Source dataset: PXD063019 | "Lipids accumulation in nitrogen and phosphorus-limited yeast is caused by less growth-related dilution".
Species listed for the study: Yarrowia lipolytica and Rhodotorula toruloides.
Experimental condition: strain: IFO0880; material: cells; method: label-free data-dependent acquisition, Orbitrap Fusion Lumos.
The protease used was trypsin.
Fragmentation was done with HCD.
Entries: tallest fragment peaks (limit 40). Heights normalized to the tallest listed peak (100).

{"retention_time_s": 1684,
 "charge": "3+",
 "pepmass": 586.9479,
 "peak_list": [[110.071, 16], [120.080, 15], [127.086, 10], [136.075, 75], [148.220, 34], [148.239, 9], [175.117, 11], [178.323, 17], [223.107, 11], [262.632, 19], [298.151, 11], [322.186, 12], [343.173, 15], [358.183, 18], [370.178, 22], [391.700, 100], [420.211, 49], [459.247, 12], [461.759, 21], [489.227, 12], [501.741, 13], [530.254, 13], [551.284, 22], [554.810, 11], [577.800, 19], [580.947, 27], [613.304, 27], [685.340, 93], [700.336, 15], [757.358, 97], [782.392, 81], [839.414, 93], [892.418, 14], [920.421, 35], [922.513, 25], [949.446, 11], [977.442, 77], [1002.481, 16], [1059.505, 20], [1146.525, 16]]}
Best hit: RSNPSASGYGPPEHFR
Reliability: very high, 99%
Modified residues: none | Monoisotopic mass: 1757.8234 Da | Mass error: -0.9 ppm | Matched intensity: 84% | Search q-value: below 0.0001 | Order taken from the database: R1-N3, P4-A6, P12-E13
Fragment assignments: 110.071 H immonium, 120.080 F immonium, 136.075 Y immonium, 175.117 y1, 262.632 b5-H2O++, 298.151 b6-H2O++, 322.186 y2, 343.173 y5++, 358.183 b3, 370.178 b8-H2O++, 391.700 y6++, 420.211 y7++, 459.247 y3, 489.227 b10++, 501.741 y8++, 530.254 y9++, 580.947 precursor-H2O+++, 613.304 b6, 685.340 y5, 700.336 b7, 757.358 b8, 782.392 y6, 839.414 y7, 920.421 b9, 949.446 a10, 977.442 b10, 1002.481 y8, 1059.505 y9, 1146.525 y10